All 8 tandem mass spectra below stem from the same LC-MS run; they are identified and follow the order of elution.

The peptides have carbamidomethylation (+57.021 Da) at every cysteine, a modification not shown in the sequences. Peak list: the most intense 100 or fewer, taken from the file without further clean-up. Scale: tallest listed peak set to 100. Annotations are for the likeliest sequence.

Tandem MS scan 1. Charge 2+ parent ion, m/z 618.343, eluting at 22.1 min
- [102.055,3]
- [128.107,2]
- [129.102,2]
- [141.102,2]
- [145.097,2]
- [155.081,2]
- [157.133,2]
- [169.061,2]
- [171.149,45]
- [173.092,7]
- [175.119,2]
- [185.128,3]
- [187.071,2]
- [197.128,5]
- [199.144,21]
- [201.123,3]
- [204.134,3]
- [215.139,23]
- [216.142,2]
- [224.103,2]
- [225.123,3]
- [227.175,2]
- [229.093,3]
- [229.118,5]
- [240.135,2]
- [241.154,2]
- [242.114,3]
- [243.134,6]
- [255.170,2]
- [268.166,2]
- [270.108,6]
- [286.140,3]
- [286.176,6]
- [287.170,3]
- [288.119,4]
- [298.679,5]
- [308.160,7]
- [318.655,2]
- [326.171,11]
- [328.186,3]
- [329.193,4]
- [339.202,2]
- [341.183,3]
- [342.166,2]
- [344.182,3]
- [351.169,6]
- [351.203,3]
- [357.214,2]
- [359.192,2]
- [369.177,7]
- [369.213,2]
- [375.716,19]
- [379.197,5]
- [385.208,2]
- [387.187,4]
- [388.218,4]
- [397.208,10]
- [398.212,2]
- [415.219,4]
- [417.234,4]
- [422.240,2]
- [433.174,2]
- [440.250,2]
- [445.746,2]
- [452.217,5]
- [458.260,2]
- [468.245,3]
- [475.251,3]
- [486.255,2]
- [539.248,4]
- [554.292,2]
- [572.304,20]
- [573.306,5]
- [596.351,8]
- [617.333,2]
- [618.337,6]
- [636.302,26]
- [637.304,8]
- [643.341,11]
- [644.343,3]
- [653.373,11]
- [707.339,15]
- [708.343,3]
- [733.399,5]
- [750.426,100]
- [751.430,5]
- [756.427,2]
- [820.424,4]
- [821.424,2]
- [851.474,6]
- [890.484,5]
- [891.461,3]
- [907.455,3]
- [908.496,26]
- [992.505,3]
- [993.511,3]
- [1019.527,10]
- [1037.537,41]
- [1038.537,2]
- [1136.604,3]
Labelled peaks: y8 = 750.426, a2 = 171.149, y11 = 1037.537, y10 = 908.496, b2 = 199.144, y8++ = 375.716, y7 = 653.373, y11-H2O = 1019.527, y6 = 596.351, int EGT-H2O = 270.108, y9 = 851.474, parent++ = 618.337, int VE = 229.118, y8 isotope = 751.430, y6++ = 298.679, y8-NH3 = 733.399, y10-H2O = 890.484, int VEGT = 387.187, int EGT = 288.119, y9-H2O++ = 417.234, y3 = 329.193, int VEG = 286.140, E immonium = 102.055, b5-H2O = 468.245, b3 = 328.186, y12 = 1136.604, y10-NH3 = 891.461, int VE-CO = 201.123, y1 = 175.119, int PGL = 268.166, y10-H2O++ = 445.746, int PG = 155.081, int PGPGL = 422.240, a4 = 357.214, int EG = 187.071, y11 isotope = 1038.537, b5 = 486.255, a5 = 458.260, b4 = 385.208, int EG-H2O = 169.061
Rank 1: VVEGTPGPGLGPR (confidence 0.99)
Calculated monoisotopic mass: 1234.6670 Da

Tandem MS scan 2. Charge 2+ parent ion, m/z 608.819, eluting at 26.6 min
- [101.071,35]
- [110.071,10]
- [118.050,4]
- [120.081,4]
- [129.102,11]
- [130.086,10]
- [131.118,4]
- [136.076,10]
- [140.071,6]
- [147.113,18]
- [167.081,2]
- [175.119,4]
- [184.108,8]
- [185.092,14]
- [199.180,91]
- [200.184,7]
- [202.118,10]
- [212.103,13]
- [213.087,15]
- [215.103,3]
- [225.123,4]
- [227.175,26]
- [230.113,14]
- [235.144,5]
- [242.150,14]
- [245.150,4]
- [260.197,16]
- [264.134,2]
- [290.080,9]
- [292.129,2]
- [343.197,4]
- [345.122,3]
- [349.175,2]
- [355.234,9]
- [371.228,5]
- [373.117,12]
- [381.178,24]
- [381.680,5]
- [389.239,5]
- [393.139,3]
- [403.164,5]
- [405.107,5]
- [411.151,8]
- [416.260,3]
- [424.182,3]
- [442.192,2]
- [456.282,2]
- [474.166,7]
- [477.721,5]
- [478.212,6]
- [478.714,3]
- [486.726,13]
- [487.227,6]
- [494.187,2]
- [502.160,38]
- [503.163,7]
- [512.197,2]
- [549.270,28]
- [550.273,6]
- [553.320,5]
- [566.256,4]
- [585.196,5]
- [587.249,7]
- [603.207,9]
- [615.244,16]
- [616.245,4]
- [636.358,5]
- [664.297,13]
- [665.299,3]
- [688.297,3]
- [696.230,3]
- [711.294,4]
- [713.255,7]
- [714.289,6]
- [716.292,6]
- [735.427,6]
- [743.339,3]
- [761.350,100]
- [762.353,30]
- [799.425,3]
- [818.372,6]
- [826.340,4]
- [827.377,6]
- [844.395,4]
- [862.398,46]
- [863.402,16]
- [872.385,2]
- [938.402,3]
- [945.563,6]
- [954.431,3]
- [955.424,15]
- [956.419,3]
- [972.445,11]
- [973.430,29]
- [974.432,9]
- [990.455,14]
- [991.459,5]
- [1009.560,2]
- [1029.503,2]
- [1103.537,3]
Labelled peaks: y6 = 761.350, a2 = 199.180, y7 = 862.398, int PDCE = 502.160, Q immonium = 101.071, y6 isotope = 762.353, y8-NH3 = 973.430, y4 = 549.270, b2 = 227.175, y6++ = 381.178, y1 = 147.113, y2 = 260.197, y7 isotope = 863.402, int PDCEI = 615.244, int PD = 213.087, int PD-CO = 185.092, int LQ = 242.150, int QT = 230.113, y8 = 990.455, y8-H2O++ = 486.726, int QT-H2O = 212.103, y5 = 664.297, int PDC = 373.117, y1-H2O = 129.102, y8-H2O = 972.445, y1-NH3 = 130.086, int QT-CO = 202.118, y8-NH3 isotope = 974.432, b3 = 355.234, int CE = 290.080, a2 isotope = 200.184, int PDCE isotope = 503.163, int TPDC = 474.166, y4 isotope = 550.273, y8-H2O++ isotope = 487.227, y8 isotope = 991.459, y6++ isotope = 381.680, int CEI = 403.164, int DCE = 405.107, y3 = 389.239, y3-H2O = 371.228, int PDCEI isotope = 616.245, int LQT = 343.197, y5 isotope = 665.299, y9 = 1103.537, y6-H2O = 743.339, int QTPD = 442.192, b4 = 456.282
Rank 1: LLQTPDCEIK (confidence 0.99)
Calculated monoisotopic mass: 1215.6169 Da

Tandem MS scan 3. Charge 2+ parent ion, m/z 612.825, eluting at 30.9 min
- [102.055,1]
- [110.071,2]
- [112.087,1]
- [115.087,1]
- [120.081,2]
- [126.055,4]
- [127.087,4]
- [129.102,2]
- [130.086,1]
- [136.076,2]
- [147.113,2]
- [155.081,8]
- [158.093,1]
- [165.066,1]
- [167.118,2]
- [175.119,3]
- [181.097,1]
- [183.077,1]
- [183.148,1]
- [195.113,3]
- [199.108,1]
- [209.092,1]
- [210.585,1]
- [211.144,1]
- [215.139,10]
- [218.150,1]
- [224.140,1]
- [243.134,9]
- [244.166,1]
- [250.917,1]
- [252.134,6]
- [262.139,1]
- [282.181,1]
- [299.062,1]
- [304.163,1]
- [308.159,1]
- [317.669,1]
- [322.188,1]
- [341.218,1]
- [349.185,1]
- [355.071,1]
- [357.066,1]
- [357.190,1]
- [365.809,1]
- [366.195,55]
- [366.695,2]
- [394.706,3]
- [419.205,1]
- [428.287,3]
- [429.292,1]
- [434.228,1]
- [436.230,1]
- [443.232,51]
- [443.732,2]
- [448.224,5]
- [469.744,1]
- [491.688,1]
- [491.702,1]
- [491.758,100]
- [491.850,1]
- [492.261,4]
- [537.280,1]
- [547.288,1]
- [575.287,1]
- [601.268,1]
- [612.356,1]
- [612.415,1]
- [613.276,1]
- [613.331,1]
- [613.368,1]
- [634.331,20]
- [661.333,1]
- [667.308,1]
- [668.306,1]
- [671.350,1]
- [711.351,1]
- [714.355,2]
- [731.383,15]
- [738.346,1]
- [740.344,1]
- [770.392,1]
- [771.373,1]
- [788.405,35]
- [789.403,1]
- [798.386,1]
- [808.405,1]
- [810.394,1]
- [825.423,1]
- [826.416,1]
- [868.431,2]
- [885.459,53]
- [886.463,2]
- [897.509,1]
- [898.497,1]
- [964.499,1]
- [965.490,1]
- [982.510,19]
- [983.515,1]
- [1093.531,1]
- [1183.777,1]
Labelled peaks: y9++ = 491.758, y6++ = 366.195, y8 = 885.459, y8++ = 443.232, y7 = 788.405, y5 = 634.331, y9 = 982.510, y6 = 731.383, a2 = 215.139, b2 = 243.134, int PG = 155.081, int PPG = 252.134, y9++ isotope = 492.261, int PG-CO = 127.087, int PP = 195.113, y7++ = 394.706, y1 = 175.119, F immonium = 120.081, int PP-CO = 167.118, y6++ isotope = 366.695, y8 isotope = 886.463, y8-NH3 = 868.431, y8++ isotope = 443.732, y6-NH3 = 714.355, y4 = 537.280, y5++ = 317.669, y1-NH3 = 158.093, int PPGP = 349.185, int PT = 199.108, y9-NH3 = 965.490, y9 isotope = 983.515, E immonium = 102.055, int PT-H2O = 181.097, y3 = 436.230, int PPGPPT = 547.288, y6-H2O++ = 357.190, y9-H2O = 964.499, y7-NH3 = 771.373, R-NH3 immonium = 112.087, y7 isotope = 789.403, y2 = 322.188, y3-NH3 = 419.205, y7-H2O = 770.392, y8-H2O++ = 434.228
Rank 1: IEPPGPPTNFR (confidence 0.99)
Calculated monoisotopic mass: 1223.6299 Da

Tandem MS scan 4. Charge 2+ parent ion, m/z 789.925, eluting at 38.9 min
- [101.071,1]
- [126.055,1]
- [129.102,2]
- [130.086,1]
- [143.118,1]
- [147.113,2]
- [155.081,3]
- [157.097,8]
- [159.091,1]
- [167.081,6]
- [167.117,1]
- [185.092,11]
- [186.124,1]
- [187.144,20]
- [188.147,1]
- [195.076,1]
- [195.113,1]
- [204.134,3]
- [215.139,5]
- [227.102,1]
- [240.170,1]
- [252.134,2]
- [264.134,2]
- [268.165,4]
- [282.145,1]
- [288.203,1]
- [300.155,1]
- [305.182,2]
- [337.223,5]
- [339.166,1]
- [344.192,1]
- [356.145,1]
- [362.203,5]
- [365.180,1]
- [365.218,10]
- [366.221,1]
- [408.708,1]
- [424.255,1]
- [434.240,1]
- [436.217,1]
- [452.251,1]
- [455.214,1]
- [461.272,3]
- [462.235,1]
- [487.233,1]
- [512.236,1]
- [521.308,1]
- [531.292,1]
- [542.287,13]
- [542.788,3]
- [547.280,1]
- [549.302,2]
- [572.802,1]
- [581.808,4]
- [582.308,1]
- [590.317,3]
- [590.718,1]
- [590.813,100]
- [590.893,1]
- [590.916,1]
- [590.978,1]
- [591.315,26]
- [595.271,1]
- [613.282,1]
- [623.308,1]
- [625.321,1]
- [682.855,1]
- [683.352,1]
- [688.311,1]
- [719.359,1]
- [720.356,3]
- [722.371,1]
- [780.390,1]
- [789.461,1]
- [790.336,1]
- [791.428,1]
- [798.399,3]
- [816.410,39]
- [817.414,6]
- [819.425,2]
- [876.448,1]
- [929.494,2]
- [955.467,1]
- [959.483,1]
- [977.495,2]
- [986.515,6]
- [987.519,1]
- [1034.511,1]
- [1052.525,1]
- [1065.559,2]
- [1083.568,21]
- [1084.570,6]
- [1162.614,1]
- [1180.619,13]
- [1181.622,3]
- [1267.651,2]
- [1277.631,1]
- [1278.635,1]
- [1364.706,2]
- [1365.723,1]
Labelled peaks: y12++ = 590.813, y8 = 816.410, int PPGIPE = 591.315, y11 = 1083.568, a2 = 187.144, y11++ = 542.287, y12 = 1180.619, int PS = 185.092, int PPGI = 365.218, int VG = 157.097, y8 isotope = 817.414, int PS-H2O = 167.081, y11 isotope = 1084.570, y10 = 986.515, y4 = 362.203, b2 = 215.139, int PGI = 268.165, y12-H2O++ = 581.808, y12 isotope = 1181.622, int PG = 155.081, y2 = 204.134, y11++ isotope = 542.788, y5 = 461.272, y8-H2O = 798.399, y6 = 590.317, int PSPPGI = 549.302, int PPG = 252.134, int PSP-H2O = 264.134, y1 = 147.113, y13 = 1267.651, y14 = 1364.706, y3 = 305.182, y9 = 929.494, y1-H2O = 129.102, y11-H2O = 1065.559, int PEE = 356.145, y8++ = 408.708, int PEEV = 455.214, a2 isotope = 188.147, y12-H2O++ isotope = 582.308, int PEEVGT = 613.282, y12-H2O = 1162.614, y10 isotope = 987.519, y14++ = 682.855, int PP = 195.113, y2-H2O = 186.124, int PE = 227.102, int PGIPEE = 623.308, int PSP = 282.145, y7 = 719.359, int PPGI isotope = 366.221, int PEEVG = 512.236, y13-H2O++ = 625.321, int SPPG = 339.166, y4-H2O = 344.192, y1-NH3 = 130.086, int PSPPG = 436.217, int PP-CO = 167.117, y14++ isotope = 683.352
Rank 1: TIPSPPGIPEEVGTGK (confidence 0.99)
Calculated monoisotopic mass: 1577.8301 Da

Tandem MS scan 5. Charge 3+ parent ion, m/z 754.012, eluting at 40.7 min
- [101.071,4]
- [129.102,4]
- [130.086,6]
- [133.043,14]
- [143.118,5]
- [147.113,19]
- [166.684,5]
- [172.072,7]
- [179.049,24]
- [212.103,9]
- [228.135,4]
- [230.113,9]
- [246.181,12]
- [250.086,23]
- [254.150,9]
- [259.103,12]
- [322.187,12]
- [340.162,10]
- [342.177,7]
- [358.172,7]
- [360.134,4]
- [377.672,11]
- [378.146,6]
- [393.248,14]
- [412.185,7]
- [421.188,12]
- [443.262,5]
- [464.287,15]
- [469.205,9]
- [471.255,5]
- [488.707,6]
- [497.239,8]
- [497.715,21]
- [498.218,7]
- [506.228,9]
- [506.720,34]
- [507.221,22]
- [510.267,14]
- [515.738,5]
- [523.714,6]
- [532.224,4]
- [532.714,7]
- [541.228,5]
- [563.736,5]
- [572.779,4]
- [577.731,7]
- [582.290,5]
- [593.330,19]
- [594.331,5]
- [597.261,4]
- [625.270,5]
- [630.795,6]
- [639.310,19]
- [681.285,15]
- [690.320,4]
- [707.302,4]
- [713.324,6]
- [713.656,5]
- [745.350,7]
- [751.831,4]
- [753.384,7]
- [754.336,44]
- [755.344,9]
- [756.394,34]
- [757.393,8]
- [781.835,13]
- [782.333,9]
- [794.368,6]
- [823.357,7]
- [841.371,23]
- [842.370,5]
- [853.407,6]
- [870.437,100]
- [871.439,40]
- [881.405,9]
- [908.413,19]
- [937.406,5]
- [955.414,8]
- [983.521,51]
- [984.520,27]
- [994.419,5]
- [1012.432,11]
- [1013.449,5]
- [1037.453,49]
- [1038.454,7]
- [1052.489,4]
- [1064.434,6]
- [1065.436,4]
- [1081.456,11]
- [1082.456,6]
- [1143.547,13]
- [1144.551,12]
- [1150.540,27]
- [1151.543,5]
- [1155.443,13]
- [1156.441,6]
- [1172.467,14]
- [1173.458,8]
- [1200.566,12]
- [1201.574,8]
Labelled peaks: y7 = 870.437, y8 = 983.521, y7 isotope = 871.439, y6 = 756.394, y8 isotope = 984.520, y5 = 593.330, y1 = 147.113, y4 = 464.287, y3 = 393.248, C(cam) immonium = 133.043, y9 = 1143.547, y2 = 246.181, y9 isotope = 1144.551, y10 = 1200.566, int SNG = 259.103, y10 isotope = 1201.574, y6 isotope = 757.393, y14++ = 823.357, y1-NH3 = 130.086, y7-NH3 = 853.407, y5 isotope = 594.331, Q immonium = 101.071, b2 = 228.135, y1-H2O = 129.102
Rank 1: [Carbamyl]-ALMAGQEDSNGCINYEAFVK (confidence 0.99)
Calculated monoisotopic mass: 2258.9936 Da

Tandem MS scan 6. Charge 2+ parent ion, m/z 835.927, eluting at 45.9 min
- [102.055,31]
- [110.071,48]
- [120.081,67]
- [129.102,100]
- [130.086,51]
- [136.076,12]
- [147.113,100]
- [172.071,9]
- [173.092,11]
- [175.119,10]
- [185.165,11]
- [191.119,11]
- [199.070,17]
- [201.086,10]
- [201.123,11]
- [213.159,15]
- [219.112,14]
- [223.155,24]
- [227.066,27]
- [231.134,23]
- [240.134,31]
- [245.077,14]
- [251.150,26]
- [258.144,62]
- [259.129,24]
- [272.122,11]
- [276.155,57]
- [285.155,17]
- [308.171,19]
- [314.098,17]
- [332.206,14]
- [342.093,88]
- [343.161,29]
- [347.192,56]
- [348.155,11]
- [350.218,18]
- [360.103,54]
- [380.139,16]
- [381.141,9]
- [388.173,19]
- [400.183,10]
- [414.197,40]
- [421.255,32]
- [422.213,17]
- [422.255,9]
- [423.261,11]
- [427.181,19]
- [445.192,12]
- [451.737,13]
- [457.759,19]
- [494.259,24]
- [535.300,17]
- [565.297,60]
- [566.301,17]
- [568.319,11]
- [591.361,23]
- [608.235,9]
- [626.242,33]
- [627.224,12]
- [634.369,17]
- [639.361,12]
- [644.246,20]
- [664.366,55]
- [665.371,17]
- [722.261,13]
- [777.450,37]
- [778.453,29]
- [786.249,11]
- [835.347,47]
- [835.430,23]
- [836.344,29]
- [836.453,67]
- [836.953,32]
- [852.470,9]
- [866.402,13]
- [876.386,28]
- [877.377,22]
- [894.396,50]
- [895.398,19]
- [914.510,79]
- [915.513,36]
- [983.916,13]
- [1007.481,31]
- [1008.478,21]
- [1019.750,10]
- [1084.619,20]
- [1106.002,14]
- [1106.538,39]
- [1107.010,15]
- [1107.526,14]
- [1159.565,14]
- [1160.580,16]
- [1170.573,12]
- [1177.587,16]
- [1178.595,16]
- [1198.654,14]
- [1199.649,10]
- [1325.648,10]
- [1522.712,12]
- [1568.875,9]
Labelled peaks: y1 = 147.113, y1-H2O = 129.102, b3-H2O = 342.093, y8 = 914.510, F immonium = 120.081, y2-H2O = 258.144, y5 = 565.297, y2 = 276.155, y3 = 347.192, y6 = 664.366, b3 = 360.103, y1-NH3 = 130.086, b8 = 894.396, H immonium = 110.071, b10 = 1106.538, y7 = 777.450, y8 isotope = 915.513, b6-H2O = 626.242, int GIHI = 421.255, b9 = 1007.481, a1 = 102.055, int DLN = 343.161, y7 isotope = 778.453, b8-H2O = 876.386, b2-H2O = 227.066, int IH = 251.150, y2-NH3 = 259.129, int IH-CO = 223.155, y4 = 494.259, b8-NH3 = 877.377, b9 isotope = 1008.478, y10 = 1084.619, b6 = 644.246, y8++ = 457.759, int GIH = 308.171, b8 isotope = 895.398, int HIV = 350.218, y6 isotope = 665.371, int LNG = 285.155, y5 isotope = 566.301, int NGIH = 422.213, b11 = 1177.587, b11 isotope = 1178.595, int IV = 213.159, b2 = 245.077, b11-H2O = 1159.565, int AF = 219.112, y11 = 1198.654, a8 = 866.402, b6-NH3 = 627.224, int AE-CO = 173.092, int IV-CO = 185.165, int AF-CO = 191.119, int FAE = 348.155, int AE = 201.086, int DLNG = 400.183, y11 isotope = 1199.649, int GIHI isotope = 422.255, int NG = 172.071
Rank 1: EDDLNGIHIVAFAEK (confidence 0.99)
Calculated monoisotopic mass: 1669.8312 Da

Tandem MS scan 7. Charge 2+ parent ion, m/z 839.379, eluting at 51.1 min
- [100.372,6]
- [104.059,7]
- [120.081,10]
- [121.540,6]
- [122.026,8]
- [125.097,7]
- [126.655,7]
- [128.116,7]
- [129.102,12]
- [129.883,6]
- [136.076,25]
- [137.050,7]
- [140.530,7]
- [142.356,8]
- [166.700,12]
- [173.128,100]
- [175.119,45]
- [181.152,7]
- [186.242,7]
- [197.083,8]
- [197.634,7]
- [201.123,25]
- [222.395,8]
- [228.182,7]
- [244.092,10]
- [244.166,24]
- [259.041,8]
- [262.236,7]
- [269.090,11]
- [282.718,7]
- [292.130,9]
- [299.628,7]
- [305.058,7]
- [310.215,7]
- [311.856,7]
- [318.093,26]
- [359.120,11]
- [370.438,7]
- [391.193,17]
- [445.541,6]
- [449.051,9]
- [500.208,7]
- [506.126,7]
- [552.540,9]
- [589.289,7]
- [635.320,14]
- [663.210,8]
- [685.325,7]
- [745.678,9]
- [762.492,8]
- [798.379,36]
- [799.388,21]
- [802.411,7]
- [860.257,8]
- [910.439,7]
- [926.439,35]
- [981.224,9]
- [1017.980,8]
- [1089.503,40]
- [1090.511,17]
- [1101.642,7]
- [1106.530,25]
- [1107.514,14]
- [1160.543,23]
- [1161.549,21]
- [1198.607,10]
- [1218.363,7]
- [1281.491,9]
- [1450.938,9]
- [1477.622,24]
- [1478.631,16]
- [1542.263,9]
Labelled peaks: a2 = 173.128, y1 = 175.119, y8 = 1089.503, y6 = 798.379, y7 = 926.439, int SDN[Deamidated] = 318.093, Y immonium = 136.076, b2 = 201.123, y12 = 1477.622, y9 = 1160.543, y9 isotope = 1161.549, y6 isotope = 799.388, y3 = 391.193, y8 isotope = 1090.511, y12 isotope = 1478.631, y5 = 635.320, int YQ = 292.130
Rank 1: SISDN[Deamidated]AYQYMLTDR (confidence 0.99)
Calculated monoisotopic mass: 1676.7352 Da

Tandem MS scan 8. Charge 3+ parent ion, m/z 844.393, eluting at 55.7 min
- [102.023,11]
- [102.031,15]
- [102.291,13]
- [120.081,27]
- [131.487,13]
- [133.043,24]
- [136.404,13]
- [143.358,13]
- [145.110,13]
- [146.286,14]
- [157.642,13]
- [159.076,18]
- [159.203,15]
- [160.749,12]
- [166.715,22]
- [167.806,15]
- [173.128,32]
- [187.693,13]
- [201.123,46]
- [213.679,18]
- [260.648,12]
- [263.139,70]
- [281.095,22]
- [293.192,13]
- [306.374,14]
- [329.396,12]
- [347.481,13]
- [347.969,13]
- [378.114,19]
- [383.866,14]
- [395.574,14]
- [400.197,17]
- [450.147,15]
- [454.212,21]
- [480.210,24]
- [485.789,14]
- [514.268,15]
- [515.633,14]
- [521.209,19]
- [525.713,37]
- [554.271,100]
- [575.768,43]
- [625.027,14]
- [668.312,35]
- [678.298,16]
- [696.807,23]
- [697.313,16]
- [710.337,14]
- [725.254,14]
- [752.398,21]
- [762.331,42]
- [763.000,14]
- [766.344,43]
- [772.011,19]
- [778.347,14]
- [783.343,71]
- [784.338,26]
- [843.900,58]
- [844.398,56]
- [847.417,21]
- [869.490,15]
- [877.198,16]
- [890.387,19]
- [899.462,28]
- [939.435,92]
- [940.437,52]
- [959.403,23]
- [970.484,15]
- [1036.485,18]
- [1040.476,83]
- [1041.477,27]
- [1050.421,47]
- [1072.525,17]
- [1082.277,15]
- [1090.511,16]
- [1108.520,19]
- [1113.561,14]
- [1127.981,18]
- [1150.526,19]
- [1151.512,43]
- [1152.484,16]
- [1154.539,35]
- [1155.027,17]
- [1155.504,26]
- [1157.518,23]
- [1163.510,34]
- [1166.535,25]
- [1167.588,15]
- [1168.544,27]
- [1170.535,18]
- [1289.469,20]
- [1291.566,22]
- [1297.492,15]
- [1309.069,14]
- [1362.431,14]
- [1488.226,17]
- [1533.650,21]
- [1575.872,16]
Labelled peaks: y5 = 554.271, y9 = 939.435, y10 = 1040.476, y7 = 783.343, y2 = 263.139, y9 isotope = 940.437, b2 = 201.123, y11-NH3 = 1151.512, y11-H2O++ = 575.768, y6 = 668.312, a2 = 173.128, F immonium = 120.081, y11 = 1168.544, y10 isotope = 1041.477, C(cam) immonium = 133.043, y21-NH3++ = 1157.518, b8 = 847.417, y11-H2O = 1150.526, y3 = 400.197, b10 = 1090.511
Rank 1: VTPN[Deamidated]GYTLDQCIQTGVDNPGHPF (confidence 0.95)
Calculated monoisotopic mass: 2530.1435 Da

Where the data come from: Species: Homo sapiens. Sample details: clinical group: histologically normal; time: adult; material: heart; extract: basic reversed-phase peptide fractionation; method: basic reversed-phase fractionation, LTQ Orbitrap Velos; fraction: 04. Fragmentation = HCD.